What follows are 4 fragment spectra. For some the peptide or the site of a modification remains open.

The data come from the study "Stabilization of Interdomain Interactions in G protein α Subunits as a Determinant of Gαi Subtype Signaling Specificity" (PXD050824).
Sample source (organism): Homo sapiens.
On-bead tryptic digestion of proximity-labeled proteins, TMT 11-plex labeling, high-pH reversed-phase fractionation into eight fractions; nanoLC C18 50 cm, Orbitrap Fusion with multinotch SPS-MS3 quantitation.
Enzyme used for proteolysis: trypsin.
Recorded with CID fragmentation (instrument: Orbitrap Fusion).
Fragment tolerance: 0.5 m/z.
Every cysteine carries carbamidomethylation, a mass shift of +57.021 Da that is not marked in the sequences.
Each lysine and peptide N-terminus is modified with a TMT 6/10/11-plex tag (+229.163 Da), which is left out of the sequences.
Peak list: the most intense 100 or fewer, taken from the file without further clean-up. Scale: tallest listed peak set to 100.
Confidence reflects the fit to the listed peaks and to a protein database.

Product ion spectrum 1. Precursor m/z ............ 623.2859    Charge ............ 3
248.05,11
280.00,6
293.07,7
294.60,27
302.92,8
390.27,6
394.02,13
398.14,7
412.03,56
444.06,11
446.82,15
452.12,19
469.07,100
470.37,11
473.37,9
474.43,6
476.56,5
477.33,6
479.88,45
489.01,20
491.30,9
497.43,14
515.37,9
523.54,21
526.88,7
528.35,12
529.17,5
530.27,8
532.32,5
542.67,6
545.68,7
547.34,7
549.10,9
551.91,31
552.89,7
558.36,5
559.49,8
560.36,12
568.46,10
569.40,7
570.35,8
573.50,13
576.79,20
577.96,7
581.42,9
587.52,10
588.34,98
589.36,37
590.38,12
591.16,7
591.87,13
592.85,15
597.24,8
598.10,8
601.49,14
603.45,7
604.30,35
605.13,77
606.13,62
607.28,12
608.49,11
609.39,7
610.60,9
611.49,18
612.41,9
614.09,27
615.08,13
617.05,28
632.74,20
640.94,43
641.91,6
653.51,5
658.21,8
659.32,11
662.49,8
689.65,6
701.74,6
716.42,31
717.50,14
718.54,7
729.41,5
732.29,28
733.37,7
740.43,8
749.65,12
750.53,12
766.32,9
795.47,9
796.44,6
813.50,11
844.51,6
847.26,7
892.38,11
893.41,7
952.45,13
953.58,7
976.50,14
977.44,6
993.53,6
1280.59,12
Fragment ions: no assignments
Ranked matches: no confident match

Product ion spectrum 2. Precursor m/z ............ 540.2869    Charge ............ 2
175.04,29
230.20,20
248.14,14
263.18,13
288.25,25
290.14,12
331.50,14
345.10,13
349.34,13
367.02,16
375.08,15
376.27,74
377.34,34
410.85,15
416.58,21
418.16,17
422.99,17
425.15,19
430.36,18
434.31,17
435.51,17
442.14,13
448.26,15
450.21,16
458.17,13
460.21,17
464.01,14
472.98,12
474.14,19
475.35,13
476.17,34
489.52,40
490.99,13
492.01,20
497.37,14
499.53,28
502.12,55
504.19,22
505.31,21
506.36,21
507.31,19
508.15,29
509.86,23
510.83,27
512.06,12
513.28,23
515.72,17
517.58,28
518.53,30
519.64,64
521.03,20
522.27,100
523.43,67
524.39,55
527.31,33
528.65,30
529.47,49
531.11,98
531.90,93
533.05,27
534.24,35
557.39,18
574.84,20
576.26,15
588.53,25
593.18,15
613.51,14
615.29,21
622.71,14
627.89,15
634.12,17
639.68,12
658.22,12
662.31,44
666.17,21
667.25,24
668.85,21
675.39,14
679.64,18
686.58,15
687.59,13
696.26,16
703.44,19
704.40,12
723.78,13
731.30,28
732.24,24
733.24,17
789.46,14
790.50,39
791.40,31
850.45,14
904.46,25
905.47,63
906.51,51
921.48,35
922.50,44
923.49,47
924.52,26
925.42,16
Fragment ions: no assignments
Ranked matches: no confident match

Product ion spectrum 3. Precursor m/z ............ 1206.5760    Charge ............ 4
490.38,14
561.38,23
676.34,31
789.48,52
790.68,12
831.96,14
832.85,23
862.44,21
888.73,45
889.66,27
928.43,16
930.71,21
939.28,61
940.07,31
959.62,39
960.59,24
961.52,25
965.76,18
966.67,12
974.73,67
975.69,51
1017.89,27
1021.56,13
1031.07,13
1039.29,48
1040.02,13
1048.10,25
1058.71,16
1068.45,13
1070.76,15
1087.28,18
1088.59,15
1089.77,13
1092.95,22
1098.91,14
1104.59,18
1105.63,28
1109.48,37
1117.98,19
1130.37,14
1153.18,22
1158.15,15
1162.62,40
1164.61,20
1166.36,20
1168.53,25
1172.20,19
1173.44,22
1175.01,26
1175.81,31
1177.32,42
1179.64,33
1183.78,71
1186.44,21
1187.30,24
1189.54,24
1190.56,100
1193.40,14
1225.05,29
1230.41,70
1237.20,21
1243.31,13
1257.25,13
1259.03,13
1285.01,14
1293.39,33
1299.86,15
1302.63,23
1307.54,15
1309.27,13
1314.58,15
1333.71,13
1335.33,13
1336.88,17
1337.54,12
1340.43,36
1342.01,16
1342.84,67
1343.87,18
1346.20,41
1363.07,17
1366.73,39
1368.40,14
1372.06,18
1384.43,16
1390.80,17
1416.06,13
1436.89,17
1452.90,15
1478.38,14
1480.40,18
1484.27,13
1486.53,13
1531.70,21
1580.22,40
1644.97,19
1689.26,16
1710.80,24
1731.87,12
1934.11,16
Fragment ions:
* 490.38 = y2
* 561.38 = y3
* 676.34 = y4
* 789.48 = y5
* 790.68 = y5 M+1
* 831.96 = b11^2+
* 888.73 = b12^2+
* 939.28 = b13^2+
* 959.62 = y7
* 960.59 = y7 M+1
* 974.73 = b14^2+
* 1039.29 = b15^2+
* 1088.59 = y8
* 1089.77 = y8 M+1
* 1104.59 = b16^2+
* 1531.70 = b10
* 1580.22 = b24^2+
Ranked matches:
1. TSKPDEAETNMLTAEMDNFVCDTVEMSTEEGIIDANK | high
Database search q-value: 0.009

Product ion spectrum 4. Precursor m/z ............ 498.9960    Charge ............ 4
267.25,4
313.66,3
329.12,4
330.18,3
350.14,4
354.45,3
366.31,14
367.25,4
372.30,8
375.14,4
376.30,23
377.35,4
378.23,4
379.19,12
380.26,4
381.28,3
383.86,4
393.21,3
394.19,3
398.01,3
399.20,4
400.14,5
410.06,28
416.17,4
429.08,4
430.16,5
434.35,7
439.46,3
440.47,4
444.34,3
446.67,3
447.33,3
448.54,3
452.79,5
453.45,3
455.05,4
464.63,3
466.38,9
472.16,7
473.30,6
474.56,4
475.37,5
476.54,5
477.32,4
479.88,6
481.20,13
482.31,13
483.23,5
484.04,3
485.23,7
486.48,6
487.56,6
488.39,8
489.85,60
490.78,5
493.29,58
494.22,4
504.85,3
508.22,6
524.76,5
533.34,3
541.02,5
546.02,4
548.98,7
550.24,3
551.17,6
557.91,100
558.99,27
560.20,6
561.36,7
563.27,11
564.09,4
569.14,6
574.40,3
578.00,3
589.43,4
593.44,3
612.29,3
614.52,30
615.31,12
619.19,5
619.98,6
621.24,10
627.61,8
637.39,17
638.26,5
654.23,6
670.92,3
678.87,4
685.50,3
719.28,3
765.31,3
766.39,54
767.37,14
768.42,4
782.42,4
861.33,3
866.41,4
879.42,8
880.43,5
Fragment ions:
* 393.21 = b1
* 410.06 = y10^3+
* 493.29 = y8^2+
* 508.22 = b2
* 557.91 = y9^2+
* 614.52 = y10^2+
* 637.39 = b3
* 638.26 = b3 M+1
* 766.39 = b4
* 767.37 = b4 M+1
* 879.42 = b5
* 880.43 = b5 M+1
Ranked matches:
1. YDEELEGERPHSFR | high
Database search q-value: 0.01